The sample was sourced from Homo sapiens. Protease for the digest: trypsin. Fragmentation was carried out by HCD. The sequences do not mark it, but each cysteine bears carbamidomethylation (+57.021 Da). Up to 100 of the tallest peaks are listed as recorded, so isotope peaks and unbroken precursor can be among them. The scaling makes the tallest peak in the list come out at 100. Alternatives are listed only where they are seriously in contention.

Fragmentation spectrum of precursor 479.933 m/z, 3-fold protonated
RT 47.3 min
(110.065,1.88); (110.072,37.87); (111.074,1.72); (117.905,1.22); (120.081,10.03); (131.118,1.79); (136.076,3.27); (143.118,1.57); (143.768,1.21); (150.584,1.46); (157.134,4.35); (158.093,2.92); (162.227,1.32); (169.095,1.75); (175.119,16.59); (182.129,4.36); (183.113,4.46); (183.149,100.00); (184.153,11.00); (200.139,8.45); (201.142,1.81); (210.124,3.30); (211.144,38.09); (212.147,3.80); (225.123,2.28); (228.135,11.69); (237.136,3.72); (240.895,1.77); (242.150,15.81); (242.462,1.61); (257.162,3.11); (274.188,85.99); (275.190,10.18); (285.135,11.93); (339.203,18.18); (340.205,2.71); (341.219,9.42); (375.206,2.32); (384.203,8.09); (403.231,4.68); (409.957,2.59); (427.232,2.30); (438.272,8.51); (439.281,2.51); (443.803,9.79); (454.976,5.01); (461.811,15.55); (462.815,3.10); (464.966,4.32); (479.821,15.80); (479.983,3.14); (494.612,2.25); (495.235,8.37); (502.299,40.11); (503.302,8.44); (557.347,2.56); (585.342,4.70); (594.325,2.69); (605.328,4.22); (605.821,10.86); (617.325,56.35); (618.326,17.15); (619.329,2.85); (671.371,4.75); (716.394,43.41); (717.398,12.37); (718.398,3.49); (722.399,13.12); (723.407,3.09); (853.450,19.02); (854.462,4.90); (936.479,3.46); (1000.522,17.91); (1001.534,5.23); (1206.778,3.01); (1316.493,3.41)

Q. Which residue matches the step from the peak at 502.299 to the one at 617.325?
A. The peaks are 115.026 apart, matching aspartate (D) with residue mass 115.027.

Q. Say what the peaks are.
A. 183.15 is a2, 274.19 is y2, 617.33 is y5, 716.39 is y6, 502.30 is y4, 211.14 is b2, 110.07 is Imm-H, 853.45 is y7, 339.20 is b3, 1000.52 is y8, 618.33 is y5 iso1, 175.12 is y1, 242.15 is int(LQ), 722.40 is b6, 717.40 is y6 iso1, 285.14 is int(FH), 228.14 is int(QV), 184.15 is a2 iso1, 605.82 is y10-NH3++, 275.19 is y2 iso1, 120.08 is Imm-F, 341.22 is int(LQV), 438.27 is b4, 200.14 is int(QV-CO), 503.30 is y4 iso1, 384.20 is int(VFH), 1001.53 is y8 iso1, 585.34 is b5, 403.23 is y3, 605.33 is y10-H2O++, 212.15 is b2 iso1, 237.14 is int(HV), 718.40 is y6 iso2, 257.16 is y2-NH3, 723.41 is b6 iso1, 158.09 is y1-NH3, 619.33 is y5 iso2, 340.21 is b3 iso1, 557.35 is a5, 375.21 is int(QVF), 427.23 is y7++, 201.14 is int(QV-CO) iso1, 111.07 is Imm-H iso1

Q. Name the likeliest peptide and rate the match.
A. PLQVFHVDVEVR
Probability correct: 0.99

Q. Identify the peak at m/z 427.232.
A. m/z 427.232 is y7++: the last 7 residues (HVDVEVR), charge 2+.

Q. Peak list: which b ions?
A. b2, b3, b4, b5 and b6.

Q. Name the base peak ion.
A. The ion a2 accounts for m/z 183.149: the first 2 residues (PL), charge 1+, minus CO.

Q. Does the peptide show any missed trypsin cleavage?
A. No.